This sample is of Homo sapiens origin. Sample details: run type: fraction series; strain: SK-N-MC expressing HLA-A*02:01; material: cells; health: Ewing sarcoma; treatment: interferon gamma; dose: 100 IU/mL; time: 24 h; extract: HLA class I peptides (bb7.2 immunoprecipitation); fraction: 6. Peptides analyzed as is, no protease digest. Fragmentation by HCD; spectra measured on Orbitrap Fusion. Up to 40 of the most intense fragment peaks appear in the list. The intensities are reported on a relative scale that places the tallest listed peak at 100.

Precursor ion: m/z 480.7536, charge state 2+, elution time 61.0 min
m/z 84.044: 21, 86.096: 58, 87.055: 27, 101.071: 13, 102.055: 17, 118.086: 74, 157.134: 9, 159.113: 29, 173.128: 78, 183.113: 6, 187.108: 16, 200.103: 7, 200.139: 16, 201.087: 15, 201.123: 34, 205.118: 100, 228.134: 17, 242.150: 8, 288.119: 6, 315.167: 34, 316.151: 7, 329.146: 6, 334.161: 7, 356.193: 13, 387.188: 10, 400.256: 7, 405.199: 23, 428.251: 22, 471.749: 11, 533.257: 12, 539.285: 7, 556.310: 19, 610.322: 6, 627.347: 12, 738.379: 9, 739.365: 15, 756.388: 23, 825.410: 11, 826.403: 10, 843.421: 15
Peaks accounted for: y1 +V (118.086) | y2 +S (205.118) | y3 +E (334.161) | y4 +A (405.199) | y5 +Q (533.257) | b2 +SL (201.123) | b3 +N (315.167) | b4 +L (428.251) | b5 +Q (556.310) | b6 +A (627.347) | b7 +E (756.388) | b8 +S (843.421) | y2-H2O (187.108) | y3-H2O (316.151) | y4-H2O (387.188) | b2-H2O (183.113) | b5-NH3 (539.285) | b6-NH3 (610.322) | b7-H2O (738.379) | b7-NH3 (739.365) | b8-H2O (825.410) | b8-NH3 (826.403) | a2 (173.128) | a4 (400.256) | p-H2O²⁺ (471.749) | internal QA (200.103) | internal LN-CO (200.139) | internal AE (201.087) | internal LN (228.134) | internal LQ (242.150) | internal AES (288.119) | internal QAE (329.146) | internal NLQ (356.193) | immonium E-H2O (84.044) | immonium L/I (86.096) | immonium N (87.055) | immonium Q (101.071) | immonium E (102.055)
Candidate sequences:
1) SLNLQAESV, 99%
PTMs: none; Formula: C40H69N11O16; Calculated mass: 959.4924 Da; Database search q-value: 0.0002; Observed mass: 959.493 Da; Order not shown by the fragments: S1-L2